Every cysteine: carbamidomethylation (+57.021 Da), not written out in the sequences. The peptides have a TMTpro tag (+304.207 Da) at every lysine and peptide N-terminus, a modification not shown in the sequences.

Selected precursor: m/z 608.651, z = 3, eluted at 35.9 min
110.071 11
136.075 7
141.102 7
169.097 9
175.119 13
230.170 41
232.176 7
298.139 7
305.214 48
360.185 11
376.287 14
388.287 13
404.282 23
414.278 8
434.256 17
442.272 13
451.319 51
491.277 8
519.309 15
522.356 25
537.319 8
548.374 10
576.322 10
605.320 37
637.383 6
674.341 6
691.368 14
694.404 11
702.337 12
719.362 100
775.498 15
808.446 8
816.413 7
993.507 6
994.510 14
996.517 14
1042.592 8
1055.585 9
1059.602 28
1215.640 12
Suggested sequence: DANNPAENGDAK
Certainty: firm, 99%
Modifications: only the fixed ones | Chemical formula: C63[13C]14H124N18[15N]4O28 | Backbone bonds with an ion: 9 of 11 | Order taken from the database: D1-A2, A6-E7
Fragment matches:
110.071 11 ?
136.075 7 ?
141.102 7 ?
169.097 9 ?
175.119 13 ?
230.170 41 ?
232.176 7 ?
298.139 7 int(PAE)
305.214 48 cleaved tag
360.185 11 ?
376.287 14 ?
388.287 13 ?
404.282 23 ?
414.278 8 ?
434.256 17 ?
442.272 13 ?
451.319 51 y1
491.277 8 b2
519.309 15 ?
522.356 25 y2
537.319 8 ?
548.374 10 ?
576.322 10 ?
605.320 37 b3
637.383 6 y3
674.341 6 ?
691.368 14 a4
694.404 11 y4
702.337 12 b4-NH3
719.362 100 b4
775.498 15 ?
808.446 8 y5
816.413 7 b5
993.507 6 ?
994.510 14 ?
996.517 14 ?
1042.592 8 ?
1055.585 9 ?
1059.602 28 ?
1215.640 12 ?

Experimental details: Sample from Mus musculus. Sample details: material: chondrocytes; extract: total protein (unenriched); fraction: 01. The protease here was trypsin. Data acquired on Orbitrap Fusion Lumos.